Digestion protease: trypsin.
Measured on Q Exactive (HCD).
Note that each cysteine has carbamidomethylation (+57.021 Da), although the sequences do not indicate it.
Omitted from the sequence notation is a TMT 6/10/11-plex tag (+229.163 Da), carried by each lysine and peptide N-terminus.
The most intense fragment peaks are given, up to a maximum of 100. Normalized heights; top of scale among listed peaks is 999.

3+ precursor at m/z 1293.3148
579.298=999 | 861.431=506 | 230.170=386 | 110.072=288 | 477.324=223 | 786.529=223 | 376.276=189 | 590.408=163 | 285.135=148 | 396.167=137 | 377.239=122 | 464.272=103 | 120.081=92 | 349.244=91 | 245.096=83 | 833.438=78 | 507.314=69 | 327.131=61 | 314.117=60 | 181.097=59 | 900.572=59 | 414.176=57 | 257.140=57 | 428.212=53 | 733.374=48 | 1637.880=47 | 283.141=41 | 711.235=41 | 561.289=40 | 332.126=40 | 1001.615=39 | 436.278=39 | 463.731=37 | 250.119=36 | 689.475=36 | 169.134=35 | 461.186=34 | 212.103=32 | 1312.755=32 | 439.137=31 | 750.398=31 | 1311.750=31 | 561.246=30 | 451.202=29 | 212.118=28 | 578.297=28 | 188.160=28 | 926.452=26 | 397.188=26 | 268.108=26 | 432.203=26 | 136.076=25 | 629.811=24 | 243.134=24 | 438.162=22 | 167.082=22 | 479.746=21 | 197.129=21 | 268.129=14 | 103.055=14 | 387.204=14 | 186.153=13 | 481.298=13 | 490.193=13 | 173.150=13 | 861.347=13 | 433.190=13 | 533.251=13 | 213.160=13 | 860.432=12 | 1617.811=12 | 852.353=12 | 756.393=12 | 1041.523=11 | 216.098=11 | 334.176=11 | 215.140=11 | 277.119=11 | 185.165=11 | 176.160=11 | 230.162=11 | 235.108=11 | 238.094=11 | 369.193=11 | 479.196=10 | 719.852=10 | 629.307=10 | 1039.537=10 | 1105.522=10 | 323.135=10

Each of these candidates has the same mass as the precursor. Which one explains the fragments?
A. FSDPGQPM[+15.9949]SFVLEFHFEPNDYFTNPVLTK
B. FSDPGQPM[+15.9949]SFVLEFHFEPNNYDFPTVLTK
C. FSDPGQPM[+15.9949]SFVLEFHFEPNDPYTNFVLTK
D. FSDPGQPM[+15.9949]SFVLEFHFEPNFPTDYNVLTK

A, namely FSDPGQPM[+15.9949]SFVLEFHFEPNDYFTNPVLTK.

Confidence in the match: confident, 99%
Annotation: y1 (376.276); y2 (477.324); y3 (590.408); y4 (689.475); y5 (786.529); y6 (900.572); y7 (1001.615); y9 (1311.750); y12 (1637.880); b1 (377.239); b2 (464.272); b3 (579.298); b5 (733.374); b6 (861.431); b8 (1105.522); y2-H2O++ (230.162); b3-H2O (561.289); b8-CH4SO (1041.523); a1 (349.244); a2 (436.278); a6 (833.438); internal-PV-CO (169.134); internal-VL-CO (185.165); internal-PV (197.129); internal-PN (212.103); internal-VL (213.160); internal-LT (215.140); internal-TN (216.098); internal-SF (235.108); internal-LE (243.134); internal-PM[+15.9949] (245.096); internal-FH-CO (257.140); internal-EF (277.119); internal-PGQ (283.141); internal-FH (285.135); internal-PM[+15.9949]S-H2O (314.117); internal-PND (327.131); internal-PM[+15.9949]S (332.126); internal-SFV (334.176); internal-EFH-H2O (396.167); internal-EFH (414.176); internal-FHF (432.203); internal-PM[+15.9949]SF (479.196); internal-PNDY (490.193); internal-EFHF (561.246); immonium H (110.072); immonium F (120.081); immonium Y (136.076); intact tag (230.170); y9 iso1 (1312.755)